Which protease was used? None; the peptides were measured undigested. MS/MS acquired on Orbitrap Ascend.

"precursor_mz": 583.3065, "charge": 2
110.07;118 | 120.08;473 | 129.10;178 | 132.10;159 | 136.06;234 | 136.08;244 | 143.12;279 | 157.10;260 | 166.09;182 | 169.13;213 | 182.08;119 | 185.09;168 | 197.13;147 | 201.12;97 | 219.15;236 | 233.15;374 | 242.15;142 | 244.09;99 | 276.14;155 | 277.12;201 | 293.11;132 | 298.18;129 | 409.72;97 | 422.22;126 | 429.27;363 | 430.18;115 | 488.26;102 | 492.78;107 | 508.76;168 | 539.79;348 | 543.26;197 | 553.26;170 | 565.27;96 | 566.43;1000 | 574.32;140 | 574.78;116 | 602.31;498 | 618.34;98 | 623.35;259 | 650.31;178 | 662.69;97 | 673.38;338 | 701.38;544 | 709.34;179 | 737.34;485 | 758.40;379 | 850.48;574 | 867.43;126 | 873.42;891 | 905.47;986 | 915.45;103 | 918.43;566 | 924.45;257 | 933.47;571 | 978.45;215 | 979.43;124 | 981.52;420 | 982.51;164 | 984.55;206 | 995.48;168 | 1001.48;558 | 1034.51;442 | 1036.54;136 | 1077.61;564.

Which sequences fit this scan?
SPMNIGHPVTI (very high)

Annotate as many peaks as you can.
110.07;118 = imm(H) | 120.08;473 = ? | 129.10;178 = ? | 132.10;159 = y1+ | 136.06;234 = ? | 136.08;244 = ? | 143.12;279 = ? | 157.10;260 = a2+ | 166.09;182 = ? | 169.13;213 = ? | 182.08;119 = ? | 185.09;168 = b2+ | 197.13;147 = ? | 201.12;97 = ? | 219.15;236 = ? | 233.15;374 = y2+ | 242.15;142 = ? | 244.09;99 = ? | 276.14;155 = ? | 277.12;201 = ? | 293.11;132 = ? | 298.18;129 = internal PVT | 409.72;97 = ? | 422.22;126 = internal NIGH | 429.27;363 = y4+ | 430.18;115 = b4+ | 488.26;102 = ? | 492.78;107 = ? | 508.76;168 = b10-H2O++ | 539.79;348 = y10++ | 543.26;197 = b5+ | 553.26;170 = ? | 565.27;96 = ? | 566.43;1000 = ? | 574.32;140 = ? | 574.78;116 = ? | 602.31;498 = ? | 618.34;98 = ? | 623.35;259 = y6+ | 650.31;178 = internal PMNIGH | 662.69;97 = ? | 673.38;338 = ? | 701.38;544 = ? | 709.34;179 = a7+ | 737.34;485 = b7+ | 758.40;379 = ? | 850.48;574 = y8+ | 867.43;126 = ? | 873.42;891 = ? | 905.47;986 = a9+ | 915.45;103 = b9-H2O+ | 918.43;566 = ? | 924.45;257 = ? | 933.47;571 = b9+ | 978.45;215 = ? | 979.43;124 = ? | 981.52;420 = y9+ | 982.51;164 = ? | 984.55;206 = ? | 995.48;168 = ? | 1001.48;558 = ? | 1034.51;442 = b10+ | 1036.54;136 = ? | 1077.61;564 = ?.
Another precursor seems to contribute: RLSMNVGDQF/2 at m/z 583.79, with y1+ (166.09); b4+ (488.26); b5+ (602.31); b6+ (701.38); b7+ (758.40); b8+ (873.42); b9+ (1001.48)